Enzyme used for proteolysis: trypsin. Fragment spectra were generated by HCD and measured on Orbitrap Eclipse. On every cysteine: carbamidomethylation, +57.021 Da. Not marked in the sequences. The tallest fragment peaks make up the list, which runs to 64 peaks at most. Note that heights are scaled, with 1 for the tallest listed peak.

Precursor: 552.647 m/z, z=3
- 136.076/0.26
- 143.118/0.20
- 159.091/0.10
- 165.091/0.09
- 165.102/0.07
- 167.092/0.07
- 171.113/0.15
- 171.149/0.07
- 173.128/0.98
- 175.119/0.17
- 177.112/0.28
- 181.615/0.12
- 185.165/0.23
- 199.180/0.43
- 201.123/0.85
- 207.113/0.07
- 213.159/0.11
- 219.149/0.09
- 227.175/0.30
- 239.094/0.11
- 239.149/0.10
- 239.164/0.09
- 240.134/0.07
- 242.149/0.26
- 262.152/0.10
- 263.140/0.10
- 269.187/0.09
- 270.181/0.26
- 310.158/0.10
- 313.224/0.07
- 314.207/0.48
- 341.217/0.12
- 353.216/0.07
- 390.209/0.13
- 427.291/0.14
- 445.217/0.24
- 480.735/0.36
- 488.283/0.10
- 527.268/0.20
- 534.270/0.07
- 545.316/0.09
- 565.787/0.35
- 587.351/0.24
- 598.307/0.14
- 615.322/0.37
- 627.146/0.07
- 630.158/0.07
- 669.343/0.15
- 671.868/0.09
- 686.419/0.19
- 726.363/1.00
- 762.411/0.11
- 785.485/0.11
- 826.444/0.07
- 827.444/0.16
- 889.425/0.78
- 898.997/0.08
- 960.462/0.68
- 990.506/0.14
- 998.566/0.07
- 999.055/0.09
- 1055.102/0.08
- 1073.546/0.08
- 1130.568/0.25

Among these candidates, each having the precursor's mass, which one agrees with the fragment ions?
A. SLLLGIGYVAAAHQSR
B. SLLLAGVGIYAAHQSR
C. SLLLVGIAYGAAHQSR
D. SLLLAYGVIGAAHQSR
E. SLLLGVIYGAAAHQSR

SLLLVGIAYGAAHQSR, option C.

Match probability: 99%
Peak identities:
y1: 175.119
y2: 262.152
y3: 390.209
y4: 527.268
y5: 598.307
y6: 669.343
y7: 726.363
y8: 889.425
y8^2+: 445.217
y9: 960.462
y9^2+: 480.735
y10: 1073.546
y11: 1130.568
y11^2+: 565.787
y12^2+: 615.322
y13^2+: 671.868
b2: 201.123
b3: 314.207
b4: 427.291
a2: 173.128
GI-CO internal: 143.118
GI internal: 171.113
LV-CO internal: 185.165
LL-CO internal: 199.180
LV internal: 213.159
LL internal: 227.175
GIA internal: 242.149
LVG internal: 270.181
VGIA internal: 341.217
Y immonium: 136.076